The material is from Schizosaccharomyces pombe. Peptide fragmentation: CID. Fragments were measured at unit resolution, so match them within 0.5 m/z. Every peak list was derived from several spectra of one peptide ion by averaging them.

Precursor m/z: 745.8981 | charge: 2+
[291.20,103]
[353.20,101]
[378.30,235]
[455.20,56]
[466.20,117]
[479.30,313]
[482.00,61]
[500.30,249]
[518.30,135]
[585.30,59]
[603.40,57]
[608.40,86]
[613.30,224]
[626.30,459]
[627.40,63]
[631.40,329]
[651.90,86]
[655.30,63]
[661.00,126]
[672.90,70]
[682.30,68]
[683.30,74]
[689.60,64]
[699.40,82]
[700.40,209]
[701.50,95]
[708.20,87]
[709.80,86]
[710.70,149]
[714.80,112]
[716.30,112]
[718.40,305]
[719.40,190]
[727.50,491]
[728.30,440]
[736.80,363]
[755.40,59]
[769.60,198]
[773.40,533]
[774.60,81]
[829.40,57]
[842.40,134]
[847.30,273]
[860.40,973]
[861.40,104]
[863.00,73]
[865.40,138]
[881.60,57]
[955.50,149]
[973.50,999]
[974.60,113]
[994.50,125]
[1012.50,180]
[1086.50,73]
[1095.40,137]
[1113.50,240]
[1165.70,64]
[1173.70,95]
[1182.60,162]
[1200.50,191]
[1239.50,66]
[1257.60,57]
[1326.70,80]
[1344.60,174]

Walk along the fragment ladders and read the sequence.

Precursor m/z = 745.8981, charge = 2+, neutral mass = 1489.782 Da.

y ions, from the C-terminus, starting at water plus a proton (19.018):
y(n) 291.20: +272.18 = an unassigned stretch
y(n) 479.30: +188.10 = a gap that may be G + M, or S + T (this step gives no order)
y(n) 626.30: +147.00 = F
y(n) 773.40: +147.10 = F
y(n) 860.40: +87.00 = S
y(n) 973.50: +113.10 = L/I
y(n) 1086.50: +113.00 = L/I
y(n) 1173.70: +87.20 = S
Difference between MH+ and the last y ion: 317.09 = a gap that may be M + W (this step gives no order)

Series: b; read from: N-terminus; start: a proton (1.007):
b(n) 518.30: +517.29 = an unassigned stretch
b(n) 631.40: +113.10 = L/I
b(n) 718.40: +87.00 = S
b(n) 865.40: +147.00 = F
b(n) 1012.50: +147.10 = F
b(n) 1113.50: +101.00 = T
b(n) 1200.50: +87.00 = S
b(n) 1257.60: +57.10 = G
b(n) 1344.60: +87.00 = S
From the last b ion to the whole peptide (MH+ - H2O): 128.18 = K/Q

Together the steps give {317.09}SLLSFFTSGS(K/Q), with each open stretch written as its mass. I and L are not distinguished.

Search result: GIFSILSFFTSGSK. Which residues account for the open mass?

317.09 Da is GIF, whose residues add up to 317.174.
Peptide mass: 1489.782 Da (calculated).

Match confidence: high
Fragment assignments:
y9	973.50
y8	860.40
y7	773.40
y6	626.30
precursor-H2O++	736.80
b6	631.40
y5	479.30
b7	718.40
b5-H2O	500.30
b10	1113.50
y4 or y7-H2O++	378.30
b6-H2O	613.30
b7-H2O	700.40
b11	1200.50
b9	1012.50
b13	1344.60
b11-H2O	1182.60
y9-H2O	955.50
b8	865.40
b5	518.30
y8-H2O	842.40
y12++	661.00
b9-H2O	994.50
y9 13C	974.60
y8 13C	861.40
y3	291.20
b7-H2O 13C	701.50
y11	1173.70
y7 13C	774.60
b13-H2O	1326.70
y10	1086.50
b12-H2O	1239.50
y6 13C	627.40
y7-H2O	755.40
a6	603.40
b12	1257.60